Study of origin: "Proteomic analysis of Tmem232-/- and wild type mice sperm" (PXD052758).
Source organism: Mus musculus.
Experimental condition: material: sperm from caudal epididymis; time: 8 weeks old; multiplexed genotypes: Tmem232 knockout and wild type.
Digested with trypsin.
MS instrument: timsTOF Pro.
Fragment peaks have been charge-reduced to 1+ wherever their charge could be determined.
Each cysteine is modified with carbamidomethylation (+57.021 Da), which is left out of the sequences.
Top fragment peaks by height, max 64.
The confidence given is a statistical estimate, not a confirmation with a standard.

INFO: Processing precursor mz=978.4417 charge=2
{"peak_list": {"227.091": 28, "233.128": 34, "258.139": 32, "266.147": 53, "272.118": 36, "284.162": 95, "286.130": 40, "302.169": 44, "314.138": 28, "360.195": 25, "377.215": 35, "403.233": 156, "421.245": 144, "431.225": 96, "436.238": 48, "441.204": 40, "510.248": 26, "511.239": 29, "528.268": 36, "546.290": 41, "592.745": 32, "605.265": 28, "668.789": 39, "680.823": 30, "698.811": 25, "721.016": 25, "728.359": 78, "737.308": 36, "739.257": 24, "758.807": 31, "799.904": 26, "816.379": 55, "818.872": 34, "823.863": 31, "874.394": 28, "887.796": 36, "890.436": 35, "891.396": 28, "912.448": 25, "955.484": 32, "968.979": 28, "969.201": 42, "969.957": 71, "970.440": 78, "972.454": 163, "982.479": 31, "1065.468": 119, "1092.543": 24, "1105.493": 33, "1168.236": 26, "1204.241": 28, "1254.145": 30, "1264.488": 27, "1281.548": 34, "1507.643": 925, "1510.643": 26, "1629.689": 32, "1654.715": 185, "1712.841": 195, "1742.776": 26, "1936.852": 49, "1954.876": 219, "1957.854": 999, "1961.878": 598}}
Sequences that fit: {"ITSFPESESYSYETSTK": "probable"}
Modifications: none | Monoisotopic mass: 1954.8684 Da | Matched intensity: 30% | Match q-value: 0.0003 | Protein match: Microtubule-associated protein 1B (Map1b, P14873) | Location: 2010-2026
Peak annotations:
y(13)+	1507.643
y(14)+	1654.715
y(9)+	1065.468
b(4)-H2O+	431.225
b(3)-H2O+	284.162
y(6)+	728.359
y(4)+	436.238
b(3)+	302.169
b(5)+	546.290
y(11)+	1281.548
b(8)+	891.396